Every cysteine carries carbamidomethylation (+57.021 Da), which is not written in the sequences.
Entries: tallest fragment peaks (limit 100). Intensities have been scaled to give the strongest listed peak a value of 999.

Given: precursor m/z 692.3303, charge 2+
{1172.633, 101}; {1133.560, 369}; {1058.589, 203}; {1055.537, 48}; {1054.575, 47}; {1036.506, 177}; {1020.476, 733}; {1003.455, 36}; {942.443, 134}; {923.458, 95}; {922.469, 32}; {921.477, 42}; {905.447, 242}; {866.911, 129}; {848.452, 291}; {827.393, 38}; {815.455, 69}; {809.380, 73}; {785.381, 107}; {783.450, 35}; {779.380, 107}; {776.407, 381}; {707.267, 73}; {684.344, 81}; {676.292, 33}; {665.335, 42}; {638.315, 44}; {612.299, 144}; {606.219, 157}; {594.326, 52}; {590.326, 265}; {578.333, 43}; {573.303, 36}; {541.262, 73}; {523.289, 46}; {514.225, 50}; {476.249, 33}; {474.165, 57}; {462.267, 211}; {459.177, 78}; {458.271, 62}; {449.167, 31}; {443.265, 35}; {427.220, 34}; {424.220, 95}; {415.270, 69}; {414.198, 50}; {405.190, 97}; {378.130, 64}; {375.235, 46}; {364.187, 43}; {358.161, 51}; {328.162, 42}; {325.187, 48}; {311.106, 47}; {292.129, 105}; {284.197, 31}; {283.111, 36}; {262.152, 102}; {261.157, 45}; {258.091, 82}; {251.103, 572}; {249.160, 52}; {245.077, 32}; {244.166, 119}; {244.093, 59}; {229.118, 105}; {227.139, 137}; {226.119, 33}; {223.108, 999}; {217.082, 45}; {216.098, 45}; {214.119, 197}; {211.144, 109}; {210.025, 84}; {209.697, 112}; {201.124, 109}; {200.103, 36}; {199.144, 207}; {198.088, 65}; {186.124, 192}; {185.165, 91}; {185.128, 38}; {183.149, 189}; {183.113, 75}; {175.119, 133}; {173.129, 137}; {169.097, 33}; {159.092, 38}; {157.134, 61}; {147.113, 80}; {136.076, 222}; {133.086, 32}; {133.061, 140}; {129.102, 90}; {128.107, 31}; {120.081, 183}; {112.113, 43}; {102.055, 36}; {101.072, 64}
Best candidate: SYIDEWQSLSR
Probability: 99%
Theoretical neutral mass: 1382.6466 Da; Precursor error: -0.4 ppm; Explained intensity: 41%; Bonds covered: 9 of 10; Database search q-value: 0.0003; Species: Synechocystis sp.; Precursor neutral mass: 1382.646 Da; Residues the ladder does not order: S1-Y2
Assignments: 223.108 (a2), 1020.476 (y8), 251.103 (b2), 776.407 (y6), 1133.560 (y9), 590.326 (y5), 905.447 (y7), 136.076 (Imm-Y), 462.267 (y4), 175.119 (y1), 262.152 (y2), 101.072 (Imm-Q), 358.161 (IDE internal), 375.235 (y3), 364.187 (b3), 159.092 (Imm-W), 102.055 (Imm-E), 573.303 (y5-17), 1003.455 (y8-17)

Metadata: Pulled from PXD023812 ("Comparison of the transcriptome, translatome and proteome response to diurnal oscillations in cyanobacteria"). The biological source of the sample is Synechocystis sp. PCC 6803 substr. GT-I. Recorded for this sample: strain: PCC 6803 substrain GT-I; material: cells; medium: BG-11; setting: turbidostat photobioreactor, artificial day-night light regime, 7% CO2. The sample was digested using trypsin. Recorded with HCD fragmentation (instrument: Q Exactive HF).